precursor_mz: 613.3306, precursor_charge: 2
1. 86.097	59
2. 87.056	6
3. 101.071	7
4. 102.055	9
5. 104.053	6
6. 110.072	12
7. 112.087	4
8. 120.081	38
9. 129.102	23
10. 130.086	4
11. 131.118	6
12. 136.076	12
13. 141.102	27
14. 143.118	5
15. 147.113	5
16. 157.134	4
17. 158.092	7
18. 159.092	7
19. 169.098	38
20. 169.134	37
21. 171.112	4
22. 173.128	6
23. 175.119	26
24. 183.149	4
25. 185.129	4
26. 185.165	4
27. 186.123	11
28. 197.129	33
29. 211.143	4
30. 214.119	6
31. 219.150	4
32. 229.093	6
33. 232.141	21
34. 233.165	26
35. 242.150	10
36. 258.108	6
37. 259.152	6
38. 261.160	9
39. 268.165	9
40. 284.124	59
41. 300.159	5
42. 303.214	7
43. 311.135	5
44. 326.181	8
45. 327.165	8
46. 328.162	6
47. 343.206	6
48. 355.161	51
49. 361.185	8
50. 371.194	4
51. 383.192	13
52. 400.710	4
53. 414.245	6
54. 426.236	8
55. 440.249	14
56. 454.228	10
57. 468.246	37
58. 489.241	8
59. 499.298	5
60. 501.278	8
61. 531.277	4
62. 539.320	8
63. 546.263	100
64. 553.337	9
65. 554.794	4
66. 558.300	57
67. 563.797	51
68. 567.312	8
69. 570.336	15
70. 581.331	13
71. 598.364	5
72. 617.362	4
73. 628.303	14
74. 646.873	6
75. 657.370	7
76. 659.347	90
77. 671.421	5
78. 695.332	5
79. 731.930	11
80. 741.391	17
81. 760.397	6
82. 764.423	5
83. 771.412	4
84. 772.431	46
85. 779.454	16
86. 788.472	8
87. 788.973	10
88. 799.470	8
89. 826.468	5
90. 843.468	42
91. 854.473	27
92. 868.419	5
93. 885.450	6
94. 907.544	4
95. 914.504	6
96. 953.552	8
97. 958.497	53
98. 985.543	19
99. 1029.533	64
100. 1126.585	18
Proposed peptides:
1) VPADALLGQEGR 99%
Explained intensity: 63%; Cleavages seen: 11 of 11; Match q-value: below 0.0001; Observed mass: 1224.647 Da
Peaks accounted for: y5 = 546.263 | y6 = 659.347 | y10 = 1029.533 | imm(L/I) = 86.097 | internal PAD = 284.124 | y9 = 958.497 | y11 2+ = 563.797 | internal PADA = 355.161 | y7 = 772.431 | y8 = 843.468 | internal PA = 169.098 | internal PADAL = 468.246 | a2 = 169.134 | b2 = 197.129 | internal PA-CO = 141.102 | y1 = 175.119 | y2 = 232.141 | y11 = 1126.585 | b4 = 383.192 | internal PADALL = 581.331 | b5 = 454.228 | b3 = 268.165 | imm(E) = 102.055 | a5 = 426.236 | y3 = 361.185 | a6 = 539.320 | b6 = 567.312 | y4 = 489.241 | imm(Q) = 101.071 | y1-NH3 = 158.092 | internal QE = 258.108 | internal LG-CO = 143.118 | internal AL-CO = 157.134 | internal LG = 171.112 | y11-H2O 2+ = 554.794 | internal ADAL = 371.194 | imm(R-NH3) = 112.087 | internal AL = 185.129

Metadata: Sample from Frankia alni ACN14a. Recorded for this sample: strain: ACN14a. Protein cleavage by trypsin. Spectra from Q Exactive.